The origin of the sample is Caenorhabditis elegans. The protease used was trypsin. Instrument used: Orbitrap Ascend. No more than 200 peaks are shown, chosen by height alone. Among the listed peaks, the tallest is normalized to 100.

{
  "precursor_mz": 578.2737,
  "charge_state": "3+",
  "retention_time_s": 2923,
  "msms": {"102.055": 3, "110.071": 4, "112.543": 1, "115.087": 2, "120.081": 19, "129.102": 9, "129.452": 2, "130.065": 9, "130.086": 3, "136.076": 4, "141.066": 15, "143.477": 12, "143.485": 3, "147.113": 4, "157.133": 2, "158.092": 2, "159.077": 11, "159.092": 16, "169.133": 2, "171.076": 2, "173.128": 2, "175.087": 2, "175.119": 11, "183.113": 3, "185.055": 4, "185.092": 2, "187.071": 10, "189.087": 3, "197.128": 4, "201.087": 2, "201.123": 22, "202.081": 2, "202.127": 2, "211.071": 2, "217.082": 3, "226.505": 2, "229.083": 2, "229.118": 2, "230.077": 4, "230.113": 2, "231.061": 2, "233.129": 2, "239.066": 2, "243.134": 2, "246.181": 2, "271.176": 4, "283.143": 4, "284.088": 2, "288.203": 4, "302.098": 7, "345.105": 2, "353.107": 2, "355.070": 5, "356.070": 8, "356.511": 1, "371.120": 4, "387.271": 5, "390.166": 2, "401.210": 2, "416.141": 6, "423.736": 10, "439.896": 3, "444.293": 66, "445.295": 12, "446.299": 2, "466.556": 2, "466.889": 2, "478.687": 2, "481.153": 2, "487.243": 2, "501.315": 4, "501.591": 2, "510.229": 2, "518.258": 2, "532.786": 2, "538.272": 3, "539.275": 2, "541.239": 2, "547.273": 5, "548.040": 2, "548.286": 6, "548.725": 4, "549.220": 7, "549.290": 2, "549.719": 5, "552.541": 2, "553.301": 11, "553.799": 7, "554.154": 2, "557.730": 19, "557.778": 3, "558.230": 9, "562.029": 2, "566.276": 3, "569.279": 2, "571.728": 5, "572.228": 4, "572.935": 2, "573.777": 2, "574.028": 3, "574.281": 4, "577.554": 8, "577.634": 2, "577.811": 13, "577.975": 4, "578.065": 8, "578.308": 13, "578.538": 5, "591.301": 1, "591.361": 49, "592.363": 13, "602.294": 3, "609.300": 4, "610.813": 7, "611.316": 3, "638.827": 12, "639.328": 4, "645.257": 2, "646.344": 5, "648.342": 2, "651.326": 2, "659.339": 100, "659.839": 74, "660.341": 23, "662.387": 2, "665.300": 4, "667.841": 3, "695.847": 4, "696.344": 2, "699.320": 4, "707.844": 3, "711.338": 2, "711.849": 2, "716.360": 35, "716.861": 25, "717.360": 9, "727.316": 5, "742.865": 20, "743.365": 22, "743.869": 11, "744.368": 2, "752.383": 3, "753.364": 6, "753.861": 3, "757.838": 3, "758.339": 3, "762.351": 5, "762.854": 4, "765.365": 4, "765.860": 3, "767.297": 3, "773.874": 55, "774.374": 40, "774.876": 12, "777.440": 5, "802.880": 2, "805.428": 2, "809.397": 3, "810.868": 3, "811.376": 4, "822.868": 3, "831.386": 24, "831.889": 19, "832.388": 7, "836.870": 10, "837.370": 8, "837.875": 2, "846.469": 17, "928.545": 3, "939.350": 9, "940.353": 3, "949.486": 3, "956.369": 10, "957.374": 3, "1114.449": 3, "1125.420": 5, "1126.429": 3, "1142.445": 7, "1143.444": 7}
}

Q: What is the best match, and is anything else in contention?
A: ADDNPDRD(+57.02)WFGVIR (confidence 90%)

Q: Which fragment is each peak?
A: imm(F) (120.081) | y1-17 (158.092) | a2 (159.077) | imm(W) (159.092) | y1 (175.119) | b2 (187.071) | internal DN-28 (202.081) | internal DN (230.077) | internal DD (231.061) | y2-17 (271.176) | b3-18 (284.088) | y2 (288.203) | b3 (302.098) | internal DDN (345.105) | y3 (387.271) | b4 (416.141) | y4 (444.293) | y4 M+1 (445.295) | y4 M+2 (446.299) | b8^2 (478.687) | internal PDRD(+57.02) (541.239) | y8^2 (553.301) | y8^2 M+1 (553.799) | b9^2 (571.728) | b9^2 M+1 (572.228) | y5 (591.361) | y5 M+1 (592.363) | y9-17^2 (602.294) | y9^2 (610.813) | y9^2 M+1 (611.316) | b10^2 (645.257) | y10^2 (659.339) | y10^2 M+1 (659.839) | y10^2 M+2 (660.341) | y11-17^2 (707.844) | y11^2 (716.360) | y11^2 M+1 (716.861) | y11^2 M+2 (717.360) | internal PDRD(+57.02)W (727.316) | y12-17^2 (765.365) | y12-17^2 M+1 (765.860) | b7-17 (767.297) | y12^2 (773.874) | y12^2 M+1 (774.374) | y12^2 M+2 (774.876) | y6 (777.440) | y13-17^2 (822.868) | y13^2 (831.386) | y13^2 M+1 (831.889) | y13^2 M+2 (832.388) | b8-17 (939.350) | b8-17 M+1 (940.353) | y7 (949.486) | b8 (956.369) | b8 M+1 (957.374) | a9 (1114.449) | b9-17 (1125.420) | b9-17 M+1 (1126.429) | b9 (1142.445) | b9 M+1 (1143.444)

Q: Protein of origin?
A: Condensin complex subunit 1 (dpy-28, Q9U2M1), residues 940 to 953.